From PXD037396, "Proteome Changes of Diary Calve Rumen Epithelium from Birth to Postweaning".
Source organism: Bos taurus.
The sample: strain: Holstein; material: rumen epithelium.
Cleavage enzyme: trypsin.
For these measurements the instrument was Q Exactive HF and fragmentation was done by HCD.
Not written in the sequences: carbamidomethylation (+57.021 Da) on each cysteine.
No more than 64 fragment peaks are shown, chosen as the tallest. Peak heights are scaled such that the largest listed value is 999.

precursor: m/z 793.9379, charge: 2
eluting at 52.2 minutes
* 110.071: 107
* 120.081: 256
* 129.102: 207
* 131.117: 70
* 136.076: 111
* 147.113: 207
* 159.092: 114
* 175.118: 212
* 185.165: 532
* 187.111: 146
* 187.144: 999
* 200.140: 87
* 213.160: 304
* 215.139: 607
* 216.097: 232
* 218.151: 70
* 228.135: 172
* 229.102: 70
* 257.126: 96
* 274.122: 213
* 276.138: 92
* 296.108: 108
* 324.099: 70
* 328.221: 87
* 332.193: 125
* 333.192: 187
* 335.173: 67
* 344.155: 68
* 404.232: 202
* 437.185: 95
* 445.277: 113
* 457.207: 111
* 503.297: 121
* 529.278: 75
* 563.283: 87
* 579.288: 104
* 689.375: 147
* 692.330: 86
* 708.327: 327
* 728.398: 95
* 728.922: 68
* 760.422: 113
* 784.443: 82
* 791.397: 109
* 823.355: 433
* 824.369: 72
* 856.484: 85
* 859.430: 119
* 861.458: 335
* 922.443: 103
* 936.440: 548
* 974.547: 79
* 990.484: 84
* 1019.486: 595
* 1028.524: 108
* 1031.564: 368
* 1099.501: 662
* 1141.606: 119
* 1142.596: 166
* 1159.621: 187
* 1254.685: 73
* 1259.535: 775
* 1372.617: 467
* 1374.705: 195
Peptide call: IVSQQGITAWVAWK
Assignment confidence: 50%
Lower-ranked matches: IVSQQGLTAWVAWK, probability 50%
Leucine and isoleucine cannot be told apart here.
Precursor neutral mass: 1585.861 Da
Annotated peaks for the leading candidate:
147.113 → y1
333.192 → y2
404.232 → y3
503.297 → y4
689.375 → y5
760.422 → y6
861.458 → y7
974.547 → y8
1031.564 → y9
1159.621 → y10
1374.705 → y12
213.160 → b2
1254.685 → b12
129.102 → y1-H2O
1141.606 → y10-H2O
1142.596 → y10-NH3
728.398 → y13-H2O++
185.165 → a2
344.155 → internal SQQ
159.092 → immonium W
Likely interfering peptide: TIICYIDEQFER, 2+, precursor 793.88. Ions: y1 175.118, b2 215.139, b3 328.221, y4 579.288, y5 708.327, y6 823.355, y7 936.440, y8 1099.501, y9 1259.535, y10 1372.617